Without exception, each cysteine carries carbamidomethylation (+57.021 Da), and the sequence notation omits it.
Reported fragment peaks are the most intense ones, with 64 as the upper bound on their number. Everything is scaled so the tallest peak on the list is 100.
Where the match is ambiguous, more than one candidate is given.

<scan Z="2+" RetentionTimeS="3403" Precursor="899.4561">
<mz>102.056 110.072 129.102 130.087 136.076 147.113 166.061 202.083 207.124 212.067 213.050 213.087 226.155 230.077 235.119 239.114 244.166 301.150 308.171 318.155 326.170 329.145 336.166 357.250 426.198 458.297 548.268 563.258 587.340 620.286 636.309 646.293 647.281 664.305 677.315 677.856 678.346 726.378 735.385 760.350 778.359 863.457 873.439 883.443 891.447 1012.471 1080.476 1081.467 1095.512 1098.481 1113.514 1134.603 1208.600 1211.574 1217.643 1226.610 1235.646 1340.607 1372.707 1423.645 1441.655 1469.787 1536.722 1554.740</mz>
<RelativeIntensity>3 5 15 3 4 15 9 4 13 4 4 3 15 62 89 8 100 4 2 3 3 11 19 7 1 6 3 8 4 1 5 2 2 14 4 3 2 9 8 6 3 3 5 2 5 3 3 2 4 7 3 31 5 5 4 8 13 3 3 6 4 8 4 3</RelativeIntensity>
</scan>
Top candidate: DNVPHTPSSYIETLPK
Confidence in the match: almost certain, 99%
Runners-up: none
Mods: none
Molecular formula: C80H124N20O27
Monoisotopic mass: 1796.8945 Da
Matched intensity: 88%
Backbone bonds with an ion: 11 of 15
Taxon: Homo sapiens
Stretches of unproven order: D1-N2, P7-Y10
Assignments: imm(E) = 102.06, imm(H) = 110.07, y1-H2O = 129.10, y1-NH3 = 130.09, imm(Y) = 136.08, y1 = 147.11, a2 = 202.08, PH-CO internal = 207.12, b2-H2O = 212.07, b2-NH3 = 213.05, y2-H2O = 226.16, b2 = 230.08, PH internal = 235.12, HT internal = 239.11, y2 = 244.17, a3 = 301.15, PHT-H2O internal = 318.16, b3 = 329.15, PHT internal = 336.17, y3 = 357.25, b4 = 426.20, y4 = 458.30, PSSYI internal = 548.27, b5 = 563.26, y5 = 587.34, a6 = 636.31, b6-H2O = 646.29, b6-NH3 = 647.28, b6 = 664.31, PSSYIE internal = 677.32, y12-H2O 2+ = 677.86, y12-NH3 2+ = 678.35, y13-H2O 2+ = 726.38, y13 2+ = 735.39, b10-H2O = 1080.48, b10-NH3 = 1081.47, b10 = 1098.48, y10 = 1134.60, b11 = 1211.57, y11-H2O = 1217.64, y11 = 1235.65, b12 = 1340.61, y12 = 1372.71, b13-H2O = 1423.65, b13 = 1441.66, b14-H2O = 1536.72, b14 = 1554.74

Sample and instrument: Taxon: Homo sapiens. The sample: material: colon tissue; method: LC-MS/MS, Q Exactive HF. Fragmentation mode: HCD.